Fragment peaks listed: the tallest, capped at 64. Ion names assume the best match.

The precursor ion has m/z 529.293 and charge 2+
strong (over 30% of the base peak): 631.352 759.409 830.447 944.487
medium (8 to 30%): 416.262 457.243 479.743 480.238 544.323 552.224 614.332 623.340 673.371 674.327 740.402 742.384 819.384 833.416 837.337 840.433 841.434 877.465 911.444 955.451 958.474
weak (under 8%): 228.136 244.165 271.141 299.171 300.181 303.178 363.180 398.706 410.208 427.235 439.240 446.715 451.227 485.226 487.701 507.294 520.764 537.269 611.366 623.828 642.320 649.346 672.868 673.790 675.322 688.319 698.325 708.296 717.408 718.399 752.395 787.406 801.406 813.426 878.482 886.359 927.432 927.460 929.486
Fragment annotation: y2 +QR 303.178; y3 +I 416.262; y4 +Q 544.323; y5 +S 631.352; y6 +Q 759.409; y7 +A 830.447; y8 +N 944.487; b2 +LN 228.136; b3 +A 299.171; b4 +Q 427.235; b6 +SQ 642.320; y5-NH3 614.332; y6-NH3 742.384; y7-NH3 813.426; y8-NH3 927.460; b4-NH3 410.208; internal QSQI 457.243
Possible peptides:
1) LNAQSQIQR	confident
Modified residues: none
Calculated mass: 1056.5676 Da
Cleavages seen: 7 of 8
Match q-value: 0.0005

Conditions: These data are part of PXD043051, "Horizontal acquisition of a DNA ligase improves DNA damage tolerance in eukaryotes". The sample under study is from Adineta vaga. The sample: material: whole animal soluble protein extract. Enzymatic digestion was performed using trypsin. Data acquired on timsTOF Pro.